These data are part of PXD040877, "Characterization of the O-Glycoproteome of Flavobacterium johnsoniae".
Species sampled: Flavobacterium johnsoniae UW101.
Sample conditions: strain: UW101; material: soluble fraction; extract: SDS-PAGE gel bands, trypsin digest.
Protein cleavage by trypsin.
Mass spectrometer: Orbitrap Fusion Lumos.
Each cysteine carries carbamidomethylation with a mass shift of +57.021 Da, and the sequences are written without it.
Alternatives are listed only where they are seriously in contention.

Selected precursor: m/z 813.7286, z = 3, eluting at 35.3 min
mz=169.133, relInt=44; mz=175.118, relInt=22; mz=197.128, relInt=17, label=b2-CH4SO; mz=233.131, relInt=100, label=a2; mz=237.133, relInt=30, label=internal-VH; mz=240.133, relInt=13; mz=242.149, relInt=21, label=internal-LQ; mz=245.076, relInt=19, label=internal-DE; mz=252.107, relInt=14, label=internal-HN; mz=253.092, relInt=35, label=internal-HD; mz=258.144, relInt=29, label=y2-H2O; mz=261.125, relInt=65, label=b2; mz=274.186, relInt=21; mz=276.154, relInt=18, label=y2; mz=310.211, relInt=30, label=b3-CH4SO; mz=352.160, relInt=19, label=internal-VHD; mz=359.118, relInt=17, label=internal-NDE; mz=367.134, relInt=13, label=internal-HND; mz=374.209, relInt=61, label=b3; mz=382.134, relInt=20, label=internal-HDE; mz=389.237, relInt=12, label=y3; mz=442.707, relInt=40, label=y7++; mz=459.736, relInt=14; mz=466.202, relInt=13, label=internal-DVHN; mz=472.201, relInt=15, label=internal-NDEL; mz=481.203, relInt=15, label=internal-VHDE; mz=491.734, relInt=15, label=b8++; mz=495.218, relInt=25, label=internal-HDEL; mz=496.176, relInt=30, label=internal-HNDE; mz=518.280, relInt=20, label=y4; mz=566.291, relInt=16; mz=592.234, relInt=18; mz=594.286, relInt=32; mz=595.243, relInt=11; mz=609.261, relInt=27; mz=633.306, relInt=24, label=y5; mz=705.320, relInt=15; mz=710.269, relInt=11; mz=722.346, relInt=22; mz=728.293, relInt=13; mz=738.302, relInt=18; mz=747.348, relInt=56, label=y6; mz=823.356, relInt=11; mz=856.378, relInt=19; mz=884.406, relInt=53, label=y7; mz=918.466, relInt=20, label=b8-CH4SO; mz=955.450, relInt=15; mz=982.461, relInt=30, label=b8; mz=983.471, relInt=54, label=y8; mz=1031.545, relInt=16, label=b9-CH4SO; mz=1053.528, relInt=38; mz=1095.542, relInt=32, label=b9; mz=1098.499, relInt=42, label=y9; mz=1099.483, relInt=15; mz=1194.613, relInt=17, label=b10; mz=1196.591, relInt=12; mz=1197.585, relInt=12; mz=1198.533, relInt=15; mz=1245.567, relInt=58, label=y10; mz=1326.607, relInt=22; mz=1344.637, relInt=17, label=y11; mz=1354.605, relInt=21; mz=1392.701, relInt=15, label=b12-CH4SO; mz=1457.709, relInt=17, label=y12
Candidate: M(ox)LLQVHDELVFDVHNDELEK (99%)
Chemical formula: C107H167N27O36S
Precursor error: -6.1 ppm
Share of listed intensity explained: 71%
Backbone bonds with an ion: 13 of 19
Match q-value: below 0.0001
Protein match: DNA polymerase I (polA, A5FJH6)
Position in protein: 897-916
Organism: Flavobacterium johnsoniae
Order not fixed by the main ion series: M1-L2, Q4-E8, E19-K20